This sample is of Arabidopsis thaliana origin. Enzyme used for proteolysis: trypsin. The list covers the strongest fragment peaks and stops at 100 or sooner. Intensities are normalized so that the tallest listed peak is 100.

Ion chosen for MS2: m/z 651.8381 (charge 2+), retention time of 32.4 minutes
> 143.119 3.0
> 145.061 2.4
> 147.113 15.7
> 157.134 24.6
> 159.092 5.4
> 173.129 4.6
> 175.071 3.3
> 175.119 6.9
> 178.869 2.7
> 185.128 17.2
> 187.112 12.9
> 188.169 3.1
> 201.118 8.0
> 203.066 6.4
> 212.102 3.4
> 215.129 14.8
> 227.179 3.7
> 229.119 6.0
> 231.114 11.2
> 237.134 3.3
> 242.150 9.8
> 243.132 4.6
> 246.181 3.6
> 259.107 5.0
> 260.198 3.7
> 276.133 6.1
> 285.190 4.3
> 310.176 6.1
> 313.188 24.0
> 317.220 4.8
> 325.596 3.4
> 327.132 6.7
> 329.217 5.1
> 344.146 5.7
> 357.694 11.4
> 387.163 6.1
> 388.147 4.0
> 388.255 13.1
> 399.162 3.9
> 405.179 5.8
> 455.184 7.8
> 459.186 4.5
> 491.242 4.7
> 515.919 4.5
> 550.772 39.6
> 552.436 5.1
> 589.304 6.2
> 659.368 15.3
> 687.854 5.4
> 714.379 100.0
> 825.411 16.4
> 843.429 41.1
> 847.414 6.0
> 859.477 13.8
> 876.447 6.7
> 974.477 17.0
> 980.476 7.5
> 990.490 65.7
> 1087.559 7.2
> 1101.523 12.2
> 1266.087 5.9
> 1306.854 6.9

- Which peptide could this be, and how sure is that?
  ALQFEPNDAGIK (prob. 99%)

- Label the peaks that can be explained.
  147.113 y1, 157.134 a2, 185.128 b2, 212.102 int. PN, 242.150 int. LQ, 260.198 y2, 276.133 int. QF, 285.190 a3, 313.188 b3, 317.220 y3, 327.132 int. PND, 357.694 y7++, 388.255 y4, 405.179 int. QFE, 550.772 y10-H2O++, 589.304 b5, 714.379 y7, 825.411 y8-H2O, 843.429 y8, 990.490 y9, 1101.523 y10-NH3

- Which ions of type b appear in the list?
  b2, b3 and b5.

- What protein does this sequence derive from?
  Peptidyl-prolyl cis-trans isomerase CYP40 (CYP40, Q9C566), residues 324 to 335 (other genes whose proteins hold it: 3).

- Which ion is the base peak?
  The ion at m/z 714.379 is y7, corresponding to the last 7 residues (PNDAGIK), charge 1+.